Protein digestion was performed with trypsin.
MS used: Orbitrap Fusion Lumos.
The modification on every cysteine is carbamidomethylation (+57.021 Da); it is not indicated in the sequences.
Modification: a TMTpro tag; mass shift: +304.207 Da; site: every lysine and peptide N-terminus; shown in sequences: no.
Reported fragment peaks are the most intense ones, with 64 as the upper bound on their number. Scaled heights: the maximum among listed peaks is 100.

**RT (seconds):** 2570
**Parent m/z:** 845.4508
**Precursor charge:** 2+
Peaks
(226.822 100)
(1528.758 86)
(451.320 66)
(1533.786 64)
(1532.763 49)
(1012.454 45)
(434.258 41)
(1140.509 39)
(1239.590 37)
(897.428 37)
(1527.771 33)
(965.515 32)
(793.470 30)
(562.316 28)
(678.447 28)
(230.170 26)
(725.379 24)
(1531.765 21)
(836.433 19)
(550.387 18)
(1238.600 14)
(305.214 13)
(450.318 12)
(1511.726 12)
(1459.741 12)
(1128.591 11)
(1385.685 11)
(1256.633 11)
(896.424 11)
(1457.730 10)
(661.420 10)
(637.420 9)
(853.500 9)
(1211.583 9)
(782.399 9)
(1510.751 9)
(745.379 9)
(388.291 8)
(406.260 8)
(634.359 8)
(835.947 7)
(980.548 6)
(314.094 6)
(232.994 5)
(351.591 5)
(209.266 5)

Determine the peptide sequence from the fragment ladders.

A neutral mass of 1688.887 Da follows from the precursor at m/z 845.4508 with charge 2+.

Series: y; read from: C-terminus; start: water plus a proton (19.018):
y1 451.320: +432.302 = K(+304.21)
y2 550.387: +99.067 = V
y3 678.447: +128.060 = Q
y4 793.470: +115.023 = D
y6 965.515: +172.045 = maybe D + G; order not shown
y7 1128.591: +163.076 = Y
y8 1256.633: +128.042 = Q
The last y ion falls 433.26 short of MH+, which corresponds to E with the terminal +304.21

We read the b series from the N-terminus, starting from a proton (1.007):
b1 434.258: +433.251 = E with the terminal +304.21
b2 562.316: +128.058 = Q
b3 725.379: +163.063 = Y
b4 782.399: +57.020 = G
b5 897.428: +115.029 = D
b6 1012.454: +115.026 = D
b7 1140.509: +128.055 = Q
b8 1239.590: +99.081 = V
What remains between the final b ion and the whole peptide (MH+, less water)? 432.29 = K(+304.21)

Sequence matched: EQYGDDQVK (theoretical mass 1688.887 Da).

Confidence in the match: 0.99
Assignments: cleaved tag 305.214 | a1 406.260 | b1 434.258 | y1 451.320 | y2 550.387 | b2 562.316 | y3-17 661.420 | y3 678.447 | b3 725.379 | b4 782.399 | y4 793.470 | b5 897.428 | y6 965.515 | b6 1012.454 | y7 1128.591 | b7 1140.509 | a8 1211.583 | b8 1239.590 | y8 1256.633